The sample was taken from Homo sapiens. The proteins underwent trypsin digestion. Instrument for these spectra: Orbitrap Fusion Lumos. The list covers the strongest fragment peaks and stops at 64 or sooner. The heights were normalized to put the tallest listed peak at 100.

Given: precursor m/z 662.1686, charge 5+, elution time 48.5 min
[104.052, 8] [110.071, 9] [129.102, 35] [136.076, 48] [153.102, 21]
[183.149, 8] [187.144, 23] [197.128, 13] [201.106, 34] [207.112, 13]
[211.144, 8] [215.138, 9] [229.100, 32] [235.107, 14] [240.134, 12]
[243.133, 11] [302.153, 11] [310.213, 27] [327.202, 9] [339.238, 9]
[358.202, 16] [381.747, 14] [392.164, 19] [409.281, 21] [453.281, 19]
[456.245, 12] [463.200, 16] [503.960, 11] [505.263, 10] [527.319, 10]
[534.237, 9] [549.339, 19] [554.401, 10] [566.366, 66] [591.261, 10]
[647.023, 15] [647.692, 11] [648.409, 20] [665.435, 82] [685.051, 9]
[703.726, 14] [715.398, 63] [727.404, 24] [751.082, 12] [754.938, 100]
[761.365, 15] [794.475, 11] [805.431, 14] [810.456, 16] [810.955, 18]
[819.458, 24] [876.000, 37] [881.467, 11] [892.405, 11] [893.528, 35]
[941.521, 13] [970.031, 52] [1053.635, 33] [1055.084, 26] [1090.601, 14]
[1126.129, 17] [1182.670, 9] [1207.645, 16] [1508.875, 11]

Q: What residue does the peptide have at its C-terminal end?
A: The residue is lysine (K).

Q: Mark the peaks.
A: 505.263 is y5, 715.398 is y7, 358.202 is y7++, 1053.635 is y10, 527.319 is y10++, 1182.670 is y11, 1508.875 is y14, 754.938 is y14++, 819.458 is y15++, 876.000 is y16++, 941.521 is y17++, 970.031 is y18++, 647.023 is y18+++, 1055.084 is y20++, 703.726 is y20+++, 1090.601 is y21++, 727.404 is y21+++, 1126.129 is y22++, 751.082 is y22+++, 1207.645 is y23++, 805.431 is y23+++, 881.467 is y25+++, 453.281 is b4, 566.366 is b5, 665.435 is b6, 381.747 is b7++, 893.528 is b8, 129.102 is y1-H2O, 201.106 is y4-NH3++, 810.456 is y15-H2O++, 240.134 is b2-NH3, 549.339 is b5-NH3, 648.409 is b6-NH3, 183.149 is int PL-CO, 197.128 is int PV, 207.112 is int YA-CO, 211.144 is int PL, 215.138 is int LE-CO, 229.100 is int PM, 235.107 is int YA, 243.133 is int LE, 302.153 is int LGM, 310.213 is int PVI, 327.202 is int PTK, 339.238 is int PLK, 392.164 is int PMY, 409.281 is int PVIV, 456.245 is int EPTK, 463.200 is int PMYA, 534.237 is int PMYAA, 591.261 is int PMYAAG, 104.052 is Imm-M, 136.076 is Imm-Y, 810.955 is y15-H2O++ 13C

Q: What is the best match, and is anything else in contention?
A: KQPVIVPMYAAGLGMLEPTKEPLKPLSAAEK
Estimated confidence: high, 99%
Next best: none close